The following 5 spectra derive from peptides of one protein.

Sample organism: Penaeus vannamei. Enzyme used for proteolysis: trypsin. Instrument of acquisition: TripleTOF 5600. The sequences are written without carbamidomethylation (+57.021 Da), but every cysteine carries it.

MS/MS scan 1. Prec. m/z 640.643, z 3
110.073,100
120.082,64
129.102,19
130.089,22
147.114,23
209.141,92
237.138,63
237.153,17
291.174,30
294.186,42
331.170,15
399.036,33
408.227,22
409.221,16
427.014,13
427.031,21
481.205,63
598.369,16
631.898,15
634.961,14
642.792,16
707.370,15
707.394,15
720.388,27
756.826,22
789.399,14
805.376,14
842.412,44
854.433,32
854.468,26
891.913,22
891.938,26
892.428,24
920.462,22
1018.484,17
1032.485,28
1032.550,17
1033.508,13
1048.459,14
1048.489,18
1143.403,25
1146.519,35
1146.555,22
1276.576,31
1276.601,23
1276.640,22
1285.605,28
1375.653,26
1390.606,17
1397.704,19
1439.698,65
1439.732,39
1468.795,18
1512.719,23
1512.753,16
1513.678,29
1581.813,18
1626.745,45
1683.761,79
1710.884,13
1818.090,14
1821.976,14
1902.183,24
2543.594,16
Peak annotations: 110.07 is imm H | 120.08 is imm F | 129.10 is y1-H2O+ | 130.09 is y1-NH3+ | 147.11 is y1+ | 209.14 is a2+ | 237.14 is b2+ | 294.19 is y2+ | 408.23 is y3+ | 481.21 is b4+ | 634.96 is precursor-NH3+++ | 642.79 is b10++ | 805.38 is b13-NH3++ | 842.41 is y13++ | 891.94 is y14++ | 1397.70 is b11+ | 1439.73 is y11+ | 1512.72 is b12+ | 1626.75 is b13+ | 1683.76 is y13+
Sequences that fit: {"HVEDERLFEELDNFK": "very strong"}

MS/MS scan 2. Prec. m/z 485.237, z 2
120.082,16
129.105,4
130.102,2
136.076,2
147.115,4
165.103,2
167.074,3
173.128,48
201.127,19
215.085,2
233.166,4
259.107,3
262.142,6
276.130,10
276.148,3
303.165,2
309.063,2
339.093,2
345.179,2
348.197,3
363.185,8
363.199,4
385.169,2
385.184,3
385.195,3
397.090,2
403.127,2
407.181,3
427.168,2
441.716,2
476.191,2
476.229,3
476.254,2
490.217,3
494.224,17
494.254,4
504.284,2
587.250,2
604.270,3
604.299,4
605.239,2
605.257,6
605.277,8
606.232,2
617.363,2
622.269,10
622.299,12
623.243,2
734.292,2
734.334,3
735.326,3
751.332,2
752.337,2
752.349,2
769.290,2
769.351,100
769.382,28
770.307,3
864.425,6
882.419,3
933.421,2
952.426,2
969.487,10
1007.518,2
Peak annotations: 120.08 is imm F | 129.11 is y1-H2O+ | 147.12 is y1+ | 173.13 is a2+ | 201.13 is b2+ | 262.14 is y2+ | 345.18 is y3-H2O+ | 348.20 is b3+ | 363.19 is y3+ | 385.18 is y6++ | 407.18 is int(FQM) | 441.72 is y7++ | 476.23 is precursor-H2O++ | 476.25 is b4+ | 494.22 is y4+ | 604.27 is y5-H2O+ | 605.26 is y5-NH3+ | 622.30 is y5+ | 751.33 is y6-H2O+ | 752.34 is y6-NH3+ | 769.35 is y6+ | 864.43 is y7-H2O+
Sequences that fit: {"SLFQMTDK": "very strong"}

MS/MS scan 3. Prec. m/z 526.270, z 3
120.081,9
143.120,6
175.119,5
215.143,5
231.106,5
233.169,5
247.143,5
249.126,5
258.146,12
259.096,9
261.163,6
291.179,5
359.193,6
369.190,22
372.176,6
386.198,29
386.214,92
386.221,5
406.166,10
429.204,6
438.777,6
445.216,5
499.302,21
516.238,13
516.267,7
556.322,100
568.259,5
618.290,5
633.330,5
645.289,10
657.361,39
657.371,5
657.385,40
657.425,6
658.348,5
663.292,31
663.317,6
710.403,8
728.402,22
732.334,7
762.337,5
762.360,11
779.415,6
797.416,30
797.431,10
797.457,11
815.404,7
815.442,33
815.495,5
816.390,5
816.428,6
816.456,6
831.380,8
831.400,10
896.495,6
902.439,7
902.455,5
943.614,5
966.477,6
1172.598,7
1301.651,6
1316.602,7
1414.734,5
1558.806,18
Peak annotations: 120.08 is imm F | 175.12 is y1+ | 247.14 is int(FV) | 258.15 is b3+ | 359.19 is int(VSAT) | 369.19 is y3-NH3+ | 372.18 is int(LEE) | 386.21 is y3+ | 499.30 is y4+ | 516.24 is b5+ | 556.32 is y5+ | 645.29 is b6-H2O+ | 657.37 is y6+ | 663.29 is b6+ | 710.40 is y7-H2O+ | 728.40 is y7+ | 762.36 is b7+ | 797.43 is y8-H2O+ | 815.44 is y8+ | 831.38 is b8-H2O+ | 896.50 is y9-H2O+ | 902.44 is b9-H2O+ | 1172.60 is y11-H2O+ | 1301.65 is y12-H2O+ | 1414.73 is y13-H2O+
Sequences that fit: {"SGLEEFVSATGLPNR": "very strong"}

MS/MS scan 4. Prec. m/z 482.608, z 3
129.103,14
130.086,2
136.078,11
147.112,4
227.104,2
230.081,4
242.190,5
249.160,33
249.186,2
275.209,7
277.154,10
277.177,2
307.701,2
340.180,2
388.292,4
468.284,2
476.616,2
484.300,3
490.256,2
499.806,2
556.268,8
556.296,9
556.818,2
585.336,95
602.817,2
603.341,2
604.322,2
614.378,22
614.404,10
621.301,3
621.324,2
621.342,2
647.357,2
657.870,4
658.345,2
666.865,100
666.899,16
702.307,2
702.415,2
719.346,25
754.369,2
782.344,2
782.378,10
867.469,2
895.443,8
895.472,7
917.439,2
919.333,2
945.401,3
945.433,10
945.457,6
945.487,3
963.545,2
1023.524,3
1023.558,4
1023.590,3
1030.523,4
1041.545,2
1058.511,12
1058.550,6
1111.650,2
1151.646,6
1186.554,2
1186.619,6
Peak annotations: 129.10 is y1-H2O+ | 130.09 is y1-NH3+ | 136.08 is imm Y | 147.11 is y1+ | 227.10 is int(PE) | 249.16 is a2+ | 275.21 is y2+ | 277.15 is b2+ | 307.70 is y5++ | 388.29 is y3+ | 468.28 is int(PELK) | 499.81 is y8++ | 556.82 is y9++ | 585.34 is y10++ | 614.38 is y5+ | 657.87 is y11-H2O++ | 658.35 is y11-NH3++ | 666.87 is y11++ | 1058.51 is b9+ | 1151.65 is y10-H2O+
Sequences that fit: {"IYGNIRDPELKK": "very strong"}

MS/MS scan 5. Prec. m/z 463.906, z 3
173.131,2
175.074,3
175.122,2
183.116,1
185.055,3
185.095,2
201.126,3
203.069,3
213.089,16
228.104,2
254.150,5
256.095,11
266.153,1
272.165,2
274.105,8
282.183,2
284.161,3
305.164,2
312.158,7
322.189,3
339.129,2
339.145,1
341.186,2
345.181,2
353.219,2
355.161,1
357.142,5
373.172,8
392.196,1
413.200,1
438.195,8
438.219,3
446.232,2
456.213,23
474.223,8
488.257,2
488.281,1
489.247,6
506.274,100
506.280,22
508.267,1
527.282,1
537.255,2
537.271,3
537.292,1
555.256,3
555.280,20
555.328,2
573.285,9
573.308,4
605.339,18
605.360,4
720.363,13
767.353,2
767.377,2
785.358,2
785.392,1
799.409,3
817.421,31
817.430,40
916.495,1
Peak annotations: 175.07 is a2+ | 175.12 is y1+ | 185.06 is b2-H2O+ | 203.07 is b2+ | 213.09 is int(PD) | 256.10 is b3-H2O+ | 266.15 is int(VPS-H2O) | 274.11 is b3+ | 284.16 is int(VPS) | 305.16 is y2-NH3+ | 312.16 is int(VPD) | 322.19 is y2+ | 355.16 is b4-H2O+ | 373.17 is b4+ | 392.20 is y3-NH3+ | 456.21 is b5-H2O+ | 474.22 is b5+ | 488.26 is y4-H2O+ | 489.25 is y4-NH3+ | 506.27 is y4+ | 555.28 is b6-H2O+ | 573.29 is b6+ | 605.34 is y5+ | 720.36 is y6+ | 767.35 is b8-H2O+ | 785.36 is b8+ | 799.41 is y7-H2O+ | 817.42 is y7+ | 916.50 is y8+
Sequences that fit: {"DSAVTVPDVPSFR": "very strong"}

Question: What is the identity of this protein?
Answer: Hemocyanin (C7M84_018725, A0A3R7P7W3).

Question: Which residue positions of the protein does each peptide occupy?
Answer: IYGNIRDPELKK (35-46), DSAVTVPDVPSFR (539-551), SLFQMTDK (552-559), SGLEEFVSATGLPNR (566-580), HVEDERLFEELDNFK (639-653).

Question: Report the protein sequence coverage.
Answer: 9% of the sequence (63 out of 669 residues).